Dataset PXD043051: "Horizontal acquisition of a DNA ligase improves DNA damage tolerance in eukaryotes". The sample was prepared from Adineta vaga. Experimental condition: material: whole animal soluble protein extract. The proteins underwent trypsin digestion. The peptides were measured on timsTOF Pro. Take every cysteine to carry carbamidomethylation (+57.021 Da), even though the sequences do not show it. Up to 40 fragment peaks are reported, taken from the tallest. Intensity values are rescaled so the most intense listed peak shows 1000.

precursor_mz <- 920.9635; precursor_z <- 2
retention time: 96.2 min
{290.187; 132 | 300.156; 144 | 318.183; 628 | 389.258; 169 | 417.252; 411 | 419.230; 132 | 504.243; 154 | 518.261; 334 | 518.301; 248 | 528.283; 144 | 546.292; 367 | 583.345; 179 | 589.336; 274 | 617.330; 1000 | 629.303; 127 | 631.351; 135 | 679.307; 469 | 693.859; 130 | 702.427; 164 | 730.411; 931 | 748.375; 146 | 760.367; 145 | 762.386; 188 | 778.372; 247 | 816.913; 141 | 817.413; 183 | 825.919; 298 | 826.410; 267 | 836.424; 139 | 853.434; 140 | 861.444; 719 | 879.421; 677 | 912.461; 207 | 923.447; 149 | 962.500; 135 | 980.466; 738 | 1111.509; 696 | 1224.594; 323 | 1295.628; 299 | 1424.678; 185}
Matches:
  FGIVEALMTTVHSYTAT (very strong)
Formula: C83H129N19O26S
Monoisotopic mass: 1839.9077 Da
Error: +2.6 ppm
Intensity explained: 83%
Backbone bonds with an ion: 11 of 16
Peak annotations:
| m/z | ion |
|---|---|
| 679.31 | y6 |
| 778.37 | y7 |
| 879.42 | y8 |
| 980.47 | y9 |
| 1111.51 | y10 |
| 1224.59 | y11 |
| 1295.63 | y12 |
| 1424.68 | y13 |
| 762.39 | y14²⁺ |
| 318.18 | b3 |
| 417.25 | b4 |
| 546.29 | b5 |
| 617.33 | b6 |
| 730.41 | b7 |
| 861.44 | b8 |
| 962.50 | b9 |
| 693.86 | b13²⁺ |
| 825.92 | b15²⁺ |
| 760.37 | y7-H2O |
| 528.28 | b5-H2O |
| 816.91 | b15-H2O²⁺ |
| 290.19 | a3 |
| 389.26 | a4 |
| 518.30 | a5 |
| 589.34 | a6 |
| 912.46 | p-NH3²⁺ |
| 300.16 | internal-VEA |
| 817.41 | b15-H2O²⁺ 13C |